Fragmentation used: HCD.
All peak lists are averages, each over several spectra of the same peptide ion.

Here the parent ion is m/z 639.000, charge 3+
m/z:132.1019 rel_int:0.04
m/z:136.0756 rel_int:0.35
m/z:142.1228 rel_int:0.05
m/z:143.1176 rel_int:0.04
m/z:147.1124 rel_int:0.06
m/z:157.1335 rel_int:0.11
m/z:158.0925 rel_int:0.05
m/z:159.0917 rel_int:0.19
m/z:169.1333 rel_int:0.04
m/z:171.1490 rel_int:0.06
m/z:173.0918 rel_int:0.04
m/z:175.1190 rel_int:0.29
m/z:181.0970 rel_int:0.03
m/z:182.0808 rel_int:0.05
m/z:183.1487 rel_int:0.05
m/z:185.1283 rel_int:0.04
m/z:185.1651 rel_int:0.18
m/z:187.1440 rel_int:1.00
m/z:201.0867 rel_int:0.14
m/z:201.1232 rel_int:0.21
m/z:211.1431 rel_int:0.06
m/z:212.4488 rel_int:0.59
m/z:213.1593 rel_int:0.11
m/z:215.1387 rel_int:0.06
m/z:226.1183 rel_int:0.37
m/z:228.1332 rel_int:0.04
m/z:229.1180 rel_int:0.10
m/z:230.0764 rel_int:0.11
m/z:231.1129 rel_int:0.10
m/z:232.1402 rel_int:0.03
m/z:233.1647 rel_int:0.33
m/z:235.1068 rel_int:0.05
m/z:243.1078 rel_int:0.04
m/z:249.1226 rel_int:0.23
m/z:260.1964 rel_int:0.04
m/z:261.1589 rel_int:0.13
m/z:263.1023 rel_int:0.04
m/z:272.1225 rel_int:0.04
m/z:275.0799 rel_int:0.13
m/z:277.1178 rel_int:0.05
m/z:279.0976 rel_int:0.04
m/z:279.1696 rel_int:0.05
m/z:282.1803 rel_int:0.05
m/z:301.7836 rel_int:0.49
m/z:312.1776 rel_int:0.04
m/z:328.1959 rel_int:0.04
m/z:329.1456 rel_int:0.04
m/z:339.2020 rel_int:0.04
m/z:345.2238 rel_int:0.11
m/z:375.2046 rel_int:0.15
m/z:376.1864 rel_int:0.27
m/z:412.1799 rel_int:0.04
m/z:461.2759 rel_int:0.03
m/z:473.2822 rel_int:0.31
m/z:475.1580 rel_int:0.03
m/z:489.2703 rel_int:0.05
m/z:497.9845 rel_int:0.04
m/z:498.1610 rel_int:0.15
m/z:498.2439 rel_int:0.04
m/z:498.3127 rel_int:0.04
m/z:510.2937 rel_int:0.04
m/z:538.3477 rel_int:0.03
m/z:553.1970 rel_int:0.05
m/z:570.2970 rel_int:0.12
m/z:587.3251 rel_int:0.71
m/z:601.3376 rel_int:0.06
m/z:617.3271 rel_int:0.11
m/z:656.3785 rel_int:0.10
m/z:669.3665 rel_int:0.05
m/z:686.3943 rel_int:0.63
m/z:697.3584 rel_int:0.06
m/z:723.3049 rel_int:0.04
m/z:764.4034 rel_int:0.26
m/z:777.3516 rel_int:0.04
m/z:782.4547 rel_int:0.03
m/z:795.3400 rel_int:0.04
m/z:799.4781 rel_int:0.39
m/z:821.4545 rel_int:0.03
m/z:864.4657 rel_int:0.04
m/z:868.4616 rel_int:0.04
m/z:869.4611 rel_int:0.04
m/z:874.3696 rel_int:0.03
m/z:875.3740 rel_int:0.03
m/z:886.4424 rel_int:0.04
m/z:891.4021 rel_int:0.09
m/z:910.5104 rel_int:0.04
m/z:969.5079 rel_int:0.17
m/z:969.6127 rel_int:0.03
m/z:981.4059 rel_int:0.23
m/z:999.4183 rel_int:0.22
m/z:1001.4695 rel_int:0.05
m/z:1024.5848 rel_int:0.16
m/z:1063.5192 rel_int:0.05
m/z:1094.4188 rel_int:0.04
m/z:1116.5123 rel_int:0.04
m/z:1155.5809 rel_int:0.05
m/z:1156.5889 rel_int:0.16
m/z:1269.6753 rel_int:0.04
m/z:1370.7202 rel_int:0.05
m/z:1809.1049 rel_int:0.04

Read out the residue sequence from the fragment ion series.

The 3+ precursor ion, m/z 639.000, has neutral mass 1913.978 Da.

From a start of water plus a proton (19.018), the y ions read from the C-terminal end:
y1 175.1190: +156.1012 = R
y2 232.1402: +57.0212 = G
y3 345.2238: +113.0836 = L/I
y 473.2822: +128.0584 = possibly Q, or A + G (order not shown)
y 587.3251: +114.0429 = N
y 686.3943: +99.0692 = V
y 799.4781: +113.0838 = L/I
y 1024.5848: +225.1067 = possibly P + Q (order not shown)
Spacing between the final y ion and MH+: 890.40 = an unassigned stretch

Beginning at a proton (1.007), read the b ions from the N-terminus:
b2 261.1589: +260.1516 = possibly F + L/I (order not shown)
b3 376.1864: +115.0275 = D
b4 489.2703: +113.0839 = L/I
b5 617.3271: +128.0568 = Q
b 777.3516: +160.0245 = possibly C + G (order not shown)
b 891.4021: +114.0505 = N
b 1116.5123: +225.1102 = possibly P + Q (order not shown)

Partial sequence: [260.1516 Da]DLQ[160.0245 Da]N[225.1102 Da]LVN[128.0584 Da]LGR. Any L could be I.

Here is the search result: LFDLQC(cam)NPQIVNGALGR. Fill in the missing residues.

LF accounts for the 260.1516 gap (calc. 260.152).
C(cam) accounts for the 160.0245 gap (calc. 160.031).
PQ accounts for the 225.1102 gap (calc. 225.111).
GA accounts for the 128.0584 gap (calc. 128.059).
Its calculated mass is 1913.978 Da, and the precursor gives 1913.978.

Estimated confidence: 0.99
Peak annotations:
y1-NH3+ 158.0925
y1+ 175.1190
y2+ 232.1402
a2+ 233.1647
int(NGA) 243.1078
b2+ 261.1589
y3-NH3+ 328.1959
int(PQI) 339.2020
y3+ 345.2238
b3+ 376.1864
a4+ 461.2759
y5+ 473.2822
b4+ 489.2703
y6-NH3+ 570.2970
y6+ 587.3251
b5+ 617.3271
y7-NH3+ 669.3665
y7+ 686.3943
b6+ 777.3516
y8-NH3+ 782.4547
y8+ 799.4781
b7-NH3+ 874.3696
b7-NH3+ M+1 875.3740
b7+ 891.4021
y9-NH3+ 910.5104
y10+ 1024.5848
b9+ 1116.5123